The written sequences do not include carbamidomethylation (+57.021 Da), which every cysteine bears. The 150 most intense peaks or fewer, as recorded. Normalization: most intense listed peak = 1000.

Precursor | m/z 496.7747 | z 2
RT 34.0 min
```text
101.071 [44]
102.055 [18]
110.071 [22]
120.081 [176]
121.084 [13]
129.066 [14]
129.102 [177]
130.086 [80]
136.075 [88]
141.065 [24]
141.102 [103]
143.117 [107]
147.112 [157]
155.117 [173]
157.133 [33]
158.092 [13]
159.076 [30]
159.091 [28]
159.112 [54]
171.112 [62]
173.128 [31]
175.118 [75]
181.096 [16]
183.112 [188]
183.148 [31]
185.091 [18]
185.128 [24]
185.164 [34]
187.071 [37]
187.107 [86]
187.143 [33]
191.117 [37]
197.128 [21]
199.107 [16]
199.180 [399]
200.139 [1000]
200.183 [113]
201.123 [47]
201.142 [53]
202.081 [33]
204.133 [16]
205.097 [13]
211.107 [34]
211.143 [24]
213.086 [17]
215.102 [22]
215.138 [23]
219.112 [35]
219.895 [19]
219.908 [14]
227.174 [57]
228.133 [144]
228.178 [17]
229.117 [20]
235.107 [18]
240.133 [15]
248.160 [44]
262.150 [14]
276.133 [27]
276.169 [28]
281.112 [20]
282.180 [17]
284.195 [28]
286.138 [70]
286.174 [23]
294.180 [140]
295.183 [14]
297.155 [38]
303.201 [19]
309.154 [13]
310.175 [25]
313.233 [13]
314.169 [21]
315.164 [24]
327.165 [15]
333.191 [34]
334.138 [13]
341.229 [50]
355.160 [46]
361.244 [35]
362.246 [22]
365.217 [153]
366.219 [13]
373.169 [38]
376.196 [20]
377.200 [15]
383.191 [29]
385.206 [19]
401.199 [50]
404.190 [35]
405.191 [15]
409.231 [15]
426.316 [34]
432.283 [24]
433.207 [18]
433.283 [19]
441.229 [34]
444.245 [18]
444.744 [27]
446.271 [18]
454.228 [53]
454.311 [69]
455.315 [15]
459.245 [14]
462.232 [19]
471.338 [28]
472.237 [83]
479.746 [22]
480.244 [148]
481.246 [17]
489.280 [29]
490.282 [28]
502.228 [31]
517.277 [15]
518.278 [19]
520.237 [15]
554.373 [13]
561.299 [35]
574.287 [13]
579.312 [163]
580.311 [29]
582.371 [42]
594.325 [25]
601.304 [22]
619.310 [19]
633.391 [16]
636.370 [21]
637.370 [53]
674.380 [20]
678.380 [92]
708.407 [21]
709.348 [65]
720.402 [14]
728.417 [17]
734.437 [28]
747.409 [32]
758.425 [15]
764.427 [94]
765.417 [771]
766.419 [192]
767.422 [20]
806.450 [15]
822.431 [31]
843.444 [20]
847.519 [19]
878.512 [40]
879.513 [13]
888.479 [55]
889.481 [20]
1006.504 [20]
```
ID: NISVVDAFK
Confidence in the match: 0.99
Not ruled out: none close
Modifications: none | Precursor error: +1.0 ppm | Intensity explained: 55% | Bonds covered: 7 of 8 | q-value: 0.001 | Precursor neutral mass: 991.535 Da | Order not fixed by the main ion series: N1-I2
Labelled peaks:
120.08: imm. F
121.08: imm. F isotope
129.10: y1-H2O+
130.09: y1-NH3+
147.11: y1+
159.08: internal DA-CO
159.11: internal SV-CO
173.13: internal IS-CO
183.11: internal IS-H2O
187.07: internal DA
187.11: internal SV
191.12: internal AF-CO
200.14: a2+
201.12: internal IS
201.14: a2+ isotope
211.11: b2-NH3+
215.10: internal VD
219.11: internal AF
228.13: b2+
276.17: y2-H2O+
286.14: internal VDA
286.17: internal SVV
294.18: y2+
295.18: y2+ isotope
297.16: b3-H2O+
314.17: internal VVD
315.16: b3+
334.14: internal DAF
365.22: y3+
366.22: y3+ isotope
385.21: internal VVDA
401.20: internal SVVD
433.21: internal VDAF
462.23: y4-H2O+
480.24: y4+
481.25: y4+ isotope
561.30: y5-H2O+
579.31: y5+
580.31: y5+ isotope
678.38: y6+
765.42: y7+
766.42: y7+ isotope
767.42: y7+ 2nd isotope

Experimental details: Recorded for this sample: organism: Homo sapiens; material: ancient dental calculus; protein fraction: insoluble (GuHCl). Protein cleavage by trypsin.